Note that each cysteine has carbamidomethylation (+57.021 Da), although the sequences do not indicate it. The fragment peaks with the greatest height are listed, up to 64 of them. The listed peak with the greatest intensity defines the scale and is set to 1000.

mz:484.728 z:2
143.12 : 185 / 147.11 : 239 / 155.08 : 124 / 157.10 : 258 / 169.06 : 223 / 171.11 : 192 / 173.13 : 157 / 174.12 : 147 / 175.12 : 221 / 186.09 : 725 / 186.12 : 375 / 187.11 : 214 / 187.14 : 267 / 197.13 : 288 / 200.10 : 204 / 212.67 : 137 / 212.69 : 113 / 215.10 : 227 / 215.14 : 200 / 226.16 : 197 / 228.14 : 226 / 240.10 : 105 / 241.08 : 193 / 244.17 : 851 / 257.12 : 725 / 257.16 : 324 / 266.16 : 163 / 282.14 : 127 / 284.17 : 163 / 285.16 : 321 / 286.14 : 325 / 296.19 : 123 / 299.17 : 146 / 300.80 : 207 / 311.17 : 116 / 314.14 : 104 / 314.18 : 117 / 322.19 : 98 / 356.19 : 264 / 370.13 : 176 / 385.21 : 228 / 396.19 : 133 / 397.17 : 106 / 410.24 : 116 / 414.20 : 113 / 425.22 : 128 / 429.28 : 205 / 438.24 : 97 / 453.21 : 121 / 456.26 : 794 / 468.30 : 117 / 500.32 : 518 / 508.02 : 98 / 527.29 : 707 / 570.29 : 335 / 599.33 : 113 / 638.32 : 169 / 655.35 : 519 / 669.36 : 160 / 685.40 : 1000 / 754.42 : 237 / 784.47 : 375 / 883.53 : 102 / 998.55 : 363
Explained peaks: 147.11 = y(1), 241.08 = b(2), 266.16 = y(2)-18, 284.17 = y(2), 370.13 = b(3), 468.30 = y(4), 599.33 = y(5)
Best hit: [-17.0265]-QEEMLAHK, strong, 90%
Mods: cyclisation to pyroglutamate on the N-terminus
Backbone bonds with an ion: 5 of 7
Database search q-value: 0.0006
Taxon: Rattus norvegicus
Residues whose order the peaks leave open: Q1-E2, L5-A6
Probable co-eluting peptide: VGQAVDVVGQAGKPK, charge 3, m/z 484.94; its peaks: 157.10 = b(2), 244.17 = y(2), 285.16 = b(3), 356.19 = b(4), 429.28 = y(4), 500.32 = y(5), 570.29 = b(6), 669.36 = b(7), 685.40 = y(7), 784.47 = y(8), 883.53 = y(9)

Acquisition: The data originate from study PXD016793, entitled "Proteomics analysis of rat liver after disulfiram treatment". Derived from Rattus norvegicus. The proteins had been digested by trypsin. Acquisition details: instrument Q Exactive, fragmentation HCD.